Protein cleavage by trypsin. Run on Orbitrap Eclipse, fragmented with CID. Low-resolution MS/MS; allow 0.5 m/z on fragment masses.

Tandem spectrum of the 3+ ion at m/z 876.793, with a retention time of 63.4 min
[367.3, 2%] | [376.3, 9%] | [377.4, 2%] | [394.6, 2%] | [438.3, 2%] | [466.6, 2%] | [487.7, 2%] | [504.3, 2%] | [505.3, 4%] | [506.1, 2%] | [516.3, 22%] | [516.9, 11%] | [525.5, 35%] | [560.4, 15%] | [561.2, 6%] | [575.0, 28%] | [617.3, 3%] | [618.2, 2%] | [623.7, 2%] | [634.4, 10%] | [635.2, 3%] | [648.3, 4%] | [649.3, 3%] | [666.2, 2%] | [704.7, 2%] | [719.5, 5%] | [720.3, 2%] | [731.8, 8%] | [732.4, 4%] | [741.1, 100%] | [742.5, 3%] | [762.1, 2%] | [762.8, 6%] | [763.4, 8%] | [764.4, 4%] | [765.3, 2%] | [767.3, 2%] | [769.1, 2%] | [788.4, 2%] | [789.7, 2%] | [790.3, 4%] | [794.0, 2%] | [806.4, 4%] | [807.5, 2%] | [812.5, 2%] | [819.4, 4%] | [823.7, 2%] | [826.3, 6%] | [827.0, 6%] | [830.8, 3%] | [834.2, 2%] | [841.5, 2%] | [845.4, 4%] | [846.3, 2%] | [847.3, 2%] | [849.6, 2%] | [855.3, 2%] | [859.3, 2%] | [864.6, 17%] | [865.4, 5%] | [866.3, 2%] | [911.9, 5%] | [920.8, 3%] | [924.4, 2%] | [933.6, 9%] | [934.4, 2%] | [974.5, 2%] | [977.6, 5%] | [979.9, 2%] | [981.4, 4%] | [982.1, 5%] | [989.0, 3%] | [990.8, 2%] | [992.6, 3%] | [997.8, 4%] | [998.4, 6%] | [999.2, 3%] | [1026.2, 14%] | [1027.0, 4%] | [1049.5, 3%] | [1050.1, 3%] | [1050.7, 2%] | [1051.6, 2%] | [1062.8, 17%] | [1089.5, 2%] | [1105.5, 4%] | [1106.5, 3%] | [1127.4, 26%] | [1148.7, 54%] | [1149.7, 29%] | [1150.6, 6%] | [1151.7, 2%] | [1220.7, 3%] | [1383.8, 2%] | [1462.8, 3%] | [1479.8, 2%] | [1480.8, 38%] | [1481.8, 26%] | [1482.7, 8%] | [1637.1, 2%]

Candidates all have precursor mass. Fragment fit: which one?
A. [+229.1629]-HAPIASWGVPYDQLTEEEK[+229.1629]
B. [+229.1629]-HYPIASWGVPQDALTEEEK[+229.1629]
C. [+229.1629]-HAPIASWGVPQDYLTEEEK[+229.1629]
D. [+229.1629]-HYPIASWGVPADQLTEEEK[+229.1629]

A, [+229.1629]-HAPIASWGVPYDQLTEEEK[+229.1629].

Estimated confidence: firm
Fragment ions: 367.3 (b1); 376.3 (y1); 377.4 (y1 iso1); 438.3 (b2); 505.3 (y2); 506.1 (y2 iso1); 516.3 (b8-H2O 2+); 525.5 (b8 2+); 575.0 (b9 2+); 634.4 (y3); 635.2 (y3 iso1); 719.5 (b5); 720.3 (b5 iso1); 741.1 (y10 2+); 763.4 (y4); 764.4 (y4 iso1); 806.4 (b6); 807.5 (b6 iso1); 864.6 (y5); 865.4 (y5 iso1); 933.6 (b15 2+); 977.6 (y6); 982.1 (y15-H2O 2+); 992.6 (b7); 1062.8 (b17 2+); 1127.4 (b18 2+); 1148.7 (b9); 1149.7 (b9 iso1); 1220.7 (y8); 1383.8 (y9); 1462.8 (y10-H2O); 1480.8 (y10); 1481.8 (y10 iso1)